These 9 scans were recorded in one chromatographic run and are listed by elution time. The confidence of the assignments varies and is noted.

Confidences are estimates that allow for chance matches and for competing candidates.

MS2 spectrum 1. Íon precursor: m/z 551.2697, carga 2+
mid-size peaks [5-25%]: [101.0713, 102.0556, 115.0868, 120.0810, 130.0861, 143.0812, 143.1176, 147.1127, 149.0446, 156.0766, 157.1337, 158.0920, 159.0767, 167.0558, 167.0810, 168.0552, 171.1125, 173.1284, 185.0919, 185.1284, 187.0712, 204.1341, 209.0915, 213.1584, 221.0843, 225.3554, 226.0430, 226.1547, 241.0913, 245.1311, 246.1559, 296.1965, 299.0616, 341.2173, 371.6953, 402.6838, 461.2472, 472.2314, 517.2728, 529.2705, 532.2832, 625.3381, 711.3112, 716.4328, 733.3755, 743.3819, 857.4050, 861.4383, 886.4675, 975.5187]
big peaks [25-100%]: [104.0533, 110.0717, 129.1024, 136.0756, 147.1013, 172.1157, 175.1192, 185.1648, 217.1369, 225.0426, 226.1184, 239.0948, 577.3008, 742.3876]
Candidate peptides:
  MIDPQGQANK: 0.55
Neutral mass: 1100.525 Da
Assigned peaks:
y1-H2O 129.1024
a2 217.1369
y7 742.3876
M immonium 104.0533
y1 147.1127
Q immonium 101.0713
y5 517.2728
b2 245.1311
y7++ 371.6953
y8 857.4050
y1-NH3 130.0861

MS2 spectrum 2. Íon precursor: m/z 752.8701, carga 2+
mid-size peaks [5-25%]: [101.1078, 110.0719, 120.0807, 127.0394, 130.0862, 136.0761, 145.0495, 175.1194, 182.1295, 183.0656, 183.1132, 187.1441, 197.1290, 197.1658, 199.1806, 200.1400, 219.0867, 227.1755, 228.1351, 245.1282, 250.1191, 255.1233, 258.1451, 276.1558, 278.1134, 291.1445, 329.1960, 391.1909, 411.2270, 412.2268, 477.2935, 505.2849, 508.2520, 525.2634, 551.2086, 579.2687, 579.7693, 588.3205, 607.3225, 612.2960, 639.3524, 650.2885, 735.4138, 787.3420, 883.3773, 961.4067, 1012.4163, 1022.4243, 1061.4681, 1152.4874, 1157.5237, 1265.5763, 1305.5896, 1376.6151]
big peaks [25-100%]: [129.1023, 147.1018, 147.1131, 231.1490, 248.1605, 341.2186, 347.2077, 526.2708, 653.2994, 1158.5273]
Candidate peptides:
  KAFPVSSHVC(+57.02)DEK as its M+1 isotope: 0.99
Species: Chlamydomonas reinhardtii
Neutral mass: 1503.726 Da (M+1 peak)
Assigned peaks:
y1-H2O 129.1023
y10 iso1 1158.5273
y1 147.1131
b3 347.2077
y10 1157.5237
y2 276.1558
b3-H2O 329.1960
y2-H2O 258.1451
a1 101.1078
F immonium 120.0807
y8 961.4067
y4 551.2086
y10++ iso1 579.7693
internal-PVSSH 508.2520
b2-H2O 182.1295
b2 200.1400
H immonium 110.0719
y10++ 579.2687
b2-NH3 183.1132
internal-PVSSHV 607.3225
y5 650.2885
y6 787.3420
y1-NH3 130.0862

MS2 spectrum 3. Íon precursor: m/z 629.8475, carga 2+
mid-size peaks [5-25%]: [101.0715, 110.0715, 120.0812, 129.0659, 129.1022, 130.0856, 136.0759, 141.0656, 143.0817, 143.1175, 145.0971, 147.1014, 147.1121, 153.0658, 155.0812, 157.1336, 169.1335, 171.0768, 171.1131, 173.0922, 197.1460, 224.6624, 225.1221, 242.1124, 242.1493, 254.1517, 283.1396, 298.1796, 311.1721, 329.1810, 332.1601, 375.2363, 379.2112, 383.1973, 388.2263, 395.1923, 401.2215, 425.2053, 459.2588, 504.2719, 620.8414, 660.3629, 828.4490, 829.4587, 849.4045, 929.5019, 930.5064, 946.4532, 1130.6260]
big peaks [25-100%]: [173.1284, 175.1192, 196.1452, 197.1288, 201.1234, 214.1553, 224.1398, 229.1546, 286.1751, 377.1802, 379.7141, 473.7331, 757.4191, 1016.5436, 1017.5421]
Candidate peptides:
  QLSTAPGVESLR as its M+1 isotope: 0.99
Neutral mass: 1257.680 Da (M+1 peak)
Assigned peaks:
y7 757.4191
y10 iso1 1017.5421
a2 214.1553
y10 1016.5436
b2-H2O 224.1398
y1 175.1192
y7++ iso1 379.7141
b2 242.1493
prec-NH3++ 620.8414
y8 iso1 829.4587
y9 iso1 930.5064
y7++ 379.2112
a1 101.0715
y8 828.4490
b2-NH3 225.1221
y3 375.2363
b3-H2O 311.1721
y9 929.5019
y4 504.2719
y6 660.3629
internal-PGV 254.1517
b3 329.1810

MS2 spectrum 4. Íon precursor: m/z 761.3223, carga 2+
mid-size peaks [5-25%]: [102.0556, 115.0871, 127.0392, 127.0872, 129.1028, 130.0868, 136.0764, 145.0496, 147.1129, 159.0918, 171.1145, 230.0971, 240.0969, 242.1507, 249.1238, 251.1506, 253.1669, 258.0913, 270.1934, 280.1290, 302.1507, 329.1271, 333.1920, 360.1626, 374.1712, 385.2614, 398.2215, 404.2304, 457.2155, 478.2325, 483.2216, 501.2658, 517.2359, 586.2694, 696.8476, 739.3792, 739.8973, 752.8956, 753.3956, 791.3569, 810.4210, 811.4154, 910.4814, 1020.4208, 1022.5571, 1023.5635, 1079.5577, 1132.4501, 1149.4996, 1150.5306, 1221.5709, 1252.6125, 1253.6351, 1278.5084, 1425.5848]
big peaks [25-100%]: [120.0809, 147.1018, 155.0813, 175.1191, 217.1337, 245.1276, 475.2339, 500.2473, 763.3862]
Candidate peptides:
  PFEQDDWEPC(+57.02)AK: 0.80
Neutral mass: 1520.630 Da
Assigned peaks:
a2 217.1337
y4 475.2339
b2 245.1276
F immonium 120.0809
y1-H2O 129.1028
internal-PC(+57.02)A 329.1271
y1 147.1129
b3 374.1712
y5-H2O 586.2694
W immonium 159.0918
y1-NH3 130.0868
E immonium 102.0556

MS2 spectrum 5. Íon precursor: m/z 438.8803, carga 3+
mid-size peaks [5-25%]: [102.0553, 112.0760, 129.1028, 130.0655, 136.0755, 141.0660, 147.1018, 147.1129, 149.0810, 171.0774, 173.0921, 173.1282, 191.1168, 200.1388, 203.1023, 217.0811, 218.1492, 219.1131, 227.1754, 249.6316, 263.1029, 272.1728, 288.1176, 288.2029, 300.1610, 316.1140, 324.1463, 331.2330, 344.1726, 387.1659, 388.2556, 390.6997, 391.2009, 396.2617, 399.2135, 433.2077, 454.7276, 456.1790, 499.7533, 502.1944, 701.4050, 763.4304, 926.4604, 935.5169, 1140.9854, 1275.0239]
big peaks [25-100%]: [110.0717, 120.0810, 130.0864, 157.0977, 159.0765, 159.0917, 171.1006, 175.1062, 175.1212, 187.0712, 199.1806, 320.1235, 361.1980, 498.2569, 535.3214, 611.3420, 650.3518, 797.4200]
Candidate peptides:
  TTDAEWLHWR: 0.99
Neutral mass: 1313.619 Da
Assigned peaks:
y3 498.2569
W immonium 159.0917
y2 361.1980
y4 611.3420
a2 175.1062
y5 797.4200
H immonium 110.0717
y1 175.1212
internal-DAE 316.1140
b2 203.1023
E immonium 102.0553
y6 926.4604
y3++ 249.6316
prec-NH3+++ 433.2077
y6-H2O++ 454.7276
y5-NH3++ 390.6997
internal-AEW 387.1659
internal-TDA 288.1176
internal-DAEW 502.1944
y2-NH3 344.1726
y5++ 399.2135

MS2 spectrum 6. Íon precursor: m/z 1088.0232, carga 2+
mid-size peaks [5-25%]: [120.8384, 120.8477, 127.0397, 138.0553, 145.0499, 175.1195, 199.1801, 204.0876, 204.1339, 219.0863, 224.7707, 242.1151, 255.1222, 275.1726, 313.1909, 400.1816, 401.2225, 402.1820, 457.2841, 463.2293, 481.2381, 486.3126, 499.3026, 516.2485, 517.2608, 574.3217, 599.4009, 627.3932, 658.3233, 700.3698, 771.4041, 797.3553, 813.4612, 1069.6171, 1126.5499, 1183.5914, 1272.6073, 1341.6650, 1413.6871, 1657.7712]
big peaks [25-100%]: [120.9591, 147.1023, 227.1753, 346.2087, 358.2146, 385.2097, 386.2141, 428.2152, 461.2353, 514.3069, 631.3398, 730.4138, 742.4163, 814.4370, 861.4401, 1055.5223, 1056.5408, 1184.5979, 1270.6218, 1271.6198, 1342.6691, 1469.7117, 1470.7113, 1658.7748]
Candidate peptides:
  ASTGTVGMGAASGAPGSPSLMPNR as its M+1 isotope: 0.90
Species: Chlamydomonas reinhardtii
Neutral mass: 2174.032 Da (M+1 peak)
Assigned peaks:
y10 1055.5223
y3 386.2141
b20 iso1 1658.7748
y16 iso1 1470.7113
y14 iso1 1342.6691
y7 814.4370
y13 iso1 1271.6198
y13 1270.6218
y16 1469.7117
y12 iso1 1184.5979
internal-SPSL 385.2097
y12 1183.5914
b20 1657.7712
y14 1341.6650
b3-H2O 242.1151
b5-H2O 400.1816
b6 517.2608
y1 175.1195
y11 1126.5499

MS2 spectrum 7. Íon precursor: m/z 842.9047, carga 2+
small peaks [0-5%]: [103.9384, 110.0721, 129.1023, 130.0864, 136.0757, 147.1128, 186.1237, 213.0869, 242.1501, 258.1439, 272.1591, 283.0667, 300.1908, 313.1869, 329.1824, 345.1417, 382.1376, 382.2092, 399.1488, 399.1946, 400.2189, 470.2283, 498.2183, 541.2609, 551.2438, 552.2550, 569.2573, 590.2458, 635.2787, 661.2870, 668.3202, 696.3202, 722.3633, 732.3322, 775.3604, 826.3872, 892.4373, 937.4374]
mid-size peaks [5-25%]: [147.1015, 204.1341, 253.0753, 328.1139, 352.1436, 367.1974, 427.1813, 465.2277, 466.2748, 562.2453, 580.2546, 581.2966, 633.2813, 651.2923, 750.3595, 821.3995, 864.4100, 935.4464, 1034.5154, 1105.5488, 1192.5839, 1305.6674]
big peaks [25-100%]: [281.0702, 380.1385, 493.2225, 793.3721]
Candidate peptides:
  C(+39.99)HVISAVAAPDDVYGK: 0.75
Neutral mass: 1683.795 Da
Assigned peaks:
b2 281.0702
b3 380.1385
y7 793.3721
b4 493.2225
b6-H2O 633.2813
b5-H2O 562.2453
y3 367.1974
y9 935.4464
y12 1192.5839
a4 465.2277
a2 253.0753
a3 352.1436
y8 864.4100
b5 580.2546
internal-PDD 328.1139
y2 204.1341
y10 1034.5154
b7 750.3595
internal-PDDV 427.1813
b6 651.2923
b8 821.3995
y13 1305.6674
y5 581.2966
y11 1105.5488
y1-H2O 129.1023
internal-PDDVY 590.2458
y7-H2O 775.3604
y1 147.1128
internal-APDD 399.1488
a7 722.3633
Y immonium 136.0757
b9 892.4373
y2-H2O 186.1237
b14-H2O++ 732.3322
internal-SAVA 329.1824
internal-ISA 272.1591
y6 696.3202
y1-NH3 130.0864
internal-PD 213.0869
internal-SAV 258.1439
internal-AVA 242.1501
internal-AVAA 313.1869
H immonium 110.0721
internal-VIS 300.1908

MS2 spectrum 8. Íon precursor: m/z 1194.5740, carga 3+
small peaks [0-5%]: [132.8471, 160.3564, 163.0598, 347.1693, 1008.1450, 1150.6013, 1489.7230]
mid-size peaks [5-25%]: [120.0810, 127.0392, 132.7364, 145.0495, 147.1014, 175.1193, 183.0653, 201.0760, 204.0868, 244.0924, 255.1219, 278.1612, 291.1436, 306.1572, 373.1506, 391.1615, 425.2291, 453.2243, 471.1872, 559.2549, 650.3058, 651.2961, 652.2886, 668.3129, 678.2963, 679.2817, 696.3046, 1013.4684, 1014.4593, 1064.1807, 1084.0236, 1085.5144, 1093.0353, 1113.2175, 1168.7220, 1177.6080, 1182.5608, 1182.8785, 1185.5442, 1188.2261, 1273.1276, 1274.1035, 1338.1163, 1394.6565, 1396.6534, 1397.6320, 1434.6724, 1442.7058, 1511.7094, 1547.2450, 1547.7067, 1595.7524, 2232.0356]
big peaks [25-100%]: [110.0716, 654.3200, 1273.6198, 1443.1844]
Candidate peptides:
  QDFPAHPIEPRPPAPGGQ(+0.98)YQPNTAPFDGTSAYR as its M+1 isotope: 0.45
  QDFPAHPIEPRPPAPGGQYQ(+0.98)PNTAPFDGTSAYR as its M+1 isotope: 0.35
  QDFPAHPIEPRPPAPGGQYQPN(+0.98)TAPFDGTSAYR as its M+1 isotope: 0.05
Species: Chlamydomonas reinhardtii
Neutral mass: 3580.700 Da (M+1 peak)
Assigned peaks (top candidate):
y27++ 1443.1844
y6 654.3200
y24++ 1273.6198
H immonium 110.0716
prec-H2O+++ 1188.2261
b6-NH3 679.2817
y9 1013.4684
y30++ 1595.7524
b6 696.3046
y13 1396.6534
F immonium 120.0810
internal-FPAH 453.2243
y30+++ 1064.1807
y27-NH3++ 1434.6724
internal-PAH 306.1572
y19++ 1014.4593
b4-NH3 471.1872
y28++ 1511.7094
b6-H2O 678.2963
b2 244.0924
y26++ 1394.6565
a6 668.3129
y1 175.1193
b3 391.1615
y29++ 1547.2450
b3-H2O 373.1506
y12++ 650.3058
y11 1185.5442
b5 559.2549
b20++ 1093.0353
b20-H2O++ 1084.0236
y25++ 1338.1163

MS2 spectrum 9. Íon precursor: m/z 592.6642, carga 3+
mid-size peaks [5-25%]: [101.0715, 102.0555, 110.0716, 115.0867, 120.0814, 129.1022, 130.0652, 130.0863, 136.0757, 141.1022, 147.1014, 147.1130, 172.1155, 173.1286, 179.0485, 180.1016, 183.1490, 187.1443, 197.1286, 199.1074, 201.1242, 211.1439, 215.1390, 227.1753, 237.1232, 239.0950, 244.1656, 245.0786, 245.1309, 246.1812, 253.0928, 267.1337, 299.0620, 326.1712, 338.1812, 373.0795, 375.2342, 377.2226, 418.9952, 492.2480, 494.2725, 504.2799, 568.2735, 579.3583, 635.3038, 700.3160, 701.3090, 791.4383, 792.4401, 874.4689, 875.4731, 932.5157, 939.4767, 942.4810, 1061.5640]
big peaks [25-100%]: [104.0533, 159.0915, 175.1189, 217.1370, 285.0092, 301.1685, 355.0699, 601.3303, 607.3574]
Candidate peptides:
  ILSHGVPLDELPESLR as its M+1 isotope: 0.99
Species: Chlamydomonas reinhardtii
Neutral mass: 1774.971 Da (M+1 peak)
Assigned peaks:
y5 601.3303
y5++ 301.1685
y1 175.1189
b6 607.3574
E immonium 102.0555
internal-LSH 338.1812
H immonium 110.0716
y3 375.2342
b10 1061.5640
y4 504.2799
b9 932.5157
a6 579.3583
b2 227.1753
internal-PLD 326.1712

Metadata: The sample was sourced from Chlamydomonas reinhardtii. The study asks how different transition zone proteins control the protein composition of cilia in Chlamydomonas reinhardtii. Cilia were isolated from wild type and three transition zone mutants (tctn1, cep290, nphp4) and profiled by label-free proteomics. Conditions of this sample: strain: 21gr (CC-1690, mt+); genotype: wild type; material: cilia. enzyme=trypsin. Setup: Q Exactive HF, HCD.